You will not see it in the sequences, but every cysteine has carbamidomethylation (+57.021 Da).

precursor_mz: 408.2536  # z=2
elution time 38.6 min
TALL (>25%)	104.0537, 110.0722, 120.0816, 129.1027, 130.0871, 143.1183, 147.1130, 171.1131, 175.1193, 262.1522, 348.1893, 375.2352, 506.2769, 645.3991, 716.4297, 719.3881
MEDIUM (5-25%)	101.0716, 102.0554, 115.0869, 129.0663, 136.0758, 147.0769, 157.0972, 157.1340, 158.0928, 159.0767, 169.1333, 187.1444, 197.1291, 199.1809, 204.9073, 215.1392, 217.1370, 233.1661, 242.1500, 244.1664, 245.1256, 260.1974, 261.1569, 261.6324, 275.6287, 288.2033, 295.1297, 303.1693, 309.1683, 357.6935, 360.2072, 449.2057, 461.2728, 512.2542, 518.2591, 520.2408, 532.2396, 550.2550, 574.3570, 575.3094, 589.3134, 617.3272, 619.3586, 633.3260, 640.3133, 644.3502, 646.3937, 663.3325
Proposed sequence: VAALISGGK (99%)
Chemical formula: C36H66N10O11
Mass error: +1.7 ppm
Stretches of unproven order: none
Peaks accounted for: 129.1027 = y1-H2O | 130.0871 = y1-NH3 | 143.1183 = a2 | 147.1130 = y1 | 171.1131 = b2 | 242.1500 = b3 | 261.1569 = y3 | 348.1893 = y4 | 461.2728 = y5 | 574.3570 = y6 | 645.3991 = y7 | 716.4297 = y8

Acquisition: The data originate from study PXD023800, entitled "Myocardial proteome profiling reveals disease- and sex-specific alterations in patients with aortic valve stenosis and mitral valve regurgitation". organism=Homo sapiens. Recorded for this sample: run type: pooled QC; method: Q Exactive HF-X, label-free data-dependent acquisition, unfractionated. Cleavage enzyme: trypsin. Fragmented using HCD.